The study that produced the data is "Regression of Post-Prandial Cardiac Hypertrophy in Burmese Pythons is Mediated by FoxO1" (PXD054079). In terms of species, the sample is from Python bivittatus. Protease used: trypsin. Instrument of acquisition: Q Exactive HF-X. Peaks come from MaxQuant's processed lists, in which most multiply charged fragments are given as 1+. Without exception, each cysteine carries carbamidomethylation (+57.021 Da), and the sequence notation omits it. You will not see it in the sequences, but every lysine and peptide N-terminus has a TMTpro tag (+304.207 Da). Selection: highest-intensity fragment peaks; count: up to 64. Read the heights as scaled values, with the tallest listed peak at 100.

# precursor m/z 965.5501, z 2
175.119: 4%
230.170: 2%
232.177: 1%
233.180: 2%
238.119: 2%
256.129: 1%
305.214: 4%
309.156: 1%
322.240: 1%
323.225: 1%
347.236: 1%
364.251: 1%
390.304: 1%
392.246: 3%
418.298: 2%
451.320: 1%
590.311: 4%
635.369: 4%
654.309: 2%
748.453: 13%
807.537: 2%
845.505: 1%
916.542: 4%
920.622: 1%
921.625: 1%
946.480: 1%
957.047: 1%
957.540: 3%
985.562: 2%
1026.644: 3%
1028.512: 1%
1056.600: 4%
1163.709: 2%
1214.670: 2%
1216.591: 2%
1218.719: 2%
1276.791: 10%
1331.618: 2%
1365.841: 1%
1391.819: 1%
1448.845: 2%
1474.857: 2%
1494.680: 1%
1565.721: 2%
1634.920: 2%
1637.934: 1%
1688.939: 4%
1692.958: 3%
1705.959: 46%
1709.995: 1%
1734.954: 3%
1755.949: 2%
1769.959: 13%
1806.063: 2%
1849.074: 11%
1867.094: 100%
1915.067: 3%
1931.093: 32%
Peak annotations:
175.119  y1 +R
807.537  y4 +SLK
920.622  y5 +L
1163.709  y7 +NE
1276.791  y8 +L
1391.819  y9 +D
392.246  b1 +S
654.309  b3 +M(+15.99)D
1474.857  y10-CH4SO
590.311  b3-CH4SO
946.480  b6-CH4SO
364.251  a1
305.214  cleaved tag
921.625  y5 isotope
ID: SM(+15.99)DLNELSLKR
ID confidence: 90%
Precursor error: +0.3 ppm
Share of listed intensity explained: 12%
Cleavages seen: 7 of 10
Source protein: Leucine-rich PPR motif-containing protein, mitochondrial (LRPPRC, A0A9F2NB06)
Protein's organism: Python bivittatus